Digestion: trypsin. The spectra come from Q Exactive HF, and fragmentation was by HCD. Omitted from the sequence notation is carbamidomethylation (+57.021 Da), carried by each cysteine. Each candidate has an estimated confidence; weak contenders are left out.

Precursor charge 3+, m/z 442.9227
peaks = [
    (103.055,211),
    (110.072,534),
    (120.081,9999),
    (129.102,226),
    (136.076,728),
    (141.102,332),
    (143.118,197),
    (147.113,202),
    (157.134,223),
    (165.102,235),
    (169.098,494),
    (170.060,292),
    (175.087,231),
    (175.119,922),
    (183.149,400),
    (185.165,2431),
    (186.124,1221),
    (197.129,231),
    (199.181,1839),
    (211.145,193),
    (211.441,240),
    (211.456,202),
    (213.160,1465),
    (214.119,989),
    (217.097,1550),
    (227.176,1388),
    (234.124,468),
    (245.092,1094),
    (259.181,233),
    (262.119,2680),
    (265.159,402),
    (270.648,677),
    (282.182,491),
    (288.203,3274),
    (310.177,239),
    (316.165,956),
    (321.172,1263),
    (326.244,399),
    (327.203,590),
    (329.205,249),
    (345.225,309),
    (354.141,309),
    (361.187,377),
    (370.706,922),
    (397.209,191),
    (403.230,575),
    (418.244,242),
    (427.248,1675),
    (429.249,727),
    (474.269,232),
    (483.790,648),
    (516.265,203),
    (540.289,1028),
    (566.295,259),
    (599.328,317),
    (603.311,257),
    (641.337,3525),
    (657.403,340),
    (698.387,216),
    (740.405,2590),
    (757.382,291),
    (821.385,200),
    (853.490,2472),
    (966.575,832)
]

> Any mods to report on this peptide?
Nope.

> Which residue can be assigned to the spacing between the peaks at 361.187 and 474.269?
gap=113.082; residue=leucine or isoleucine (L/I); residue mass=113.084

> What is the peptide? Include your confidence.
#1 FNVILVTHDLR, very high

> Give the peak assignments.
immonium H (110.072), immonium F (120.081), y1 (175.119), int VI-CO (185.165), int NV-CO (186.124), int IL-CO (199.181), int VI (213.160), int NV (214.119), int IL (227.176), a2 (234.124), b2-NH3 (245.092), b2 (262.119), y4 2+ (270.648), y2 (288.203), y5 2+ (321.172), int VIL (326.244), int NVI (327.203), int THD (354.141), b3 (361.187), y6 2+ (370.706), y3 (403.230), y7-H2O 2+ (418.244), y7 2+ (427.248), b4 (474.269), y8 2+ (483.790), y4 (540.289), y5 (641.337), y6 (740.405), y7 (853.490), y8 (966.575)

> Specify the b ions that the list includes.
b2, b3 and b4.

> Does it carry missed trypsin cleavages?
None.

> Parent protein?
ABC transporter ATP-binding protein (H16_A0468, Q0KEF3), residues 216 to 226.